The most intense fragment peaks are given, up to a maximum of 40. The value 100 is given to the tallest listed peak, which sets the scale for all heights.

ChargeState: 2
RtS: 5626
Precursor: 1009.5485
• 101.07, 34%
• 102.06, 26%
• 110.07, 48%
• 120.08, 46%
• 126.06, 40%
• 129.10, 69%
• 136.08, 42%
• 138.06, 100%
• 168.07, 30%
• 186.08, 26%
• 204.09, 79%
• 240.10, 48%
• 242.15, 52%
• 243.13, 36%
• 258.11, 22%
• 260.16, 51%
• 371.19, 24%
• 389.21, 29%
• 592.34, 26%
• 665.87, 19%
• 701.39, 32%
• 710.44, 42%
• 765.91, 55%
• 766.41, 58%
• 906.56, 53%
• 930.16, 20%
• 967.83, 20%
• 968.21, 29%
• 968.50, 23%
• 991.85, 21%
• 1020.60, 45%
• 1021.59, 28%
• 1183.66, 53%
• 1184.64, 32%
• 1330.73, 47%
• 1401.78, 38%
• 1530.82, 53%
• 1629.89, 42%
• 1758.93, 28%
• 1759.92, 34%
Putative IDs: {"LVLNRNPVNYFAEVEQL": "80%", "LVLNRNPVNYFAEVEQI": "10%"}
The sequence fits with Ile and with Leu.
Observed mass: 2017.082 Da
Fragment assignments under the best match: 260.16 y2, 389.21 y3, 710.44 b6, 906.56 b8, 1020.60 b9, 1183.66 b10, 592.34 b10++, 1330.73 b11, 665.87 b11++, 1401.78 b12, 701.39 b12++, 1530.82 b13, 765.91 b13++, 1629.89 b14, 1758.93 b15, 242.15 y2-H2O, 243.13 y2-NH3, 371.19 y3-H2O, 240.10 int(EQ-H2O), 258.11 int(EQ), 101.07 imm Q, 102.06 imm E, 120.08 imm F, 136.08 imm Y, 766.41 b13++ 13C, 1759.92 b15 13C

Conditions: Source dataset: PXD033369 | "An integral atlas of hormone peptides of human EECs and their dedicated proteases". The specimen is from Homo sapiens. Sample details: genotype: wild type. No protease step here; the peptides were measured undigested. The instrument was Orbitrap Exploris 480.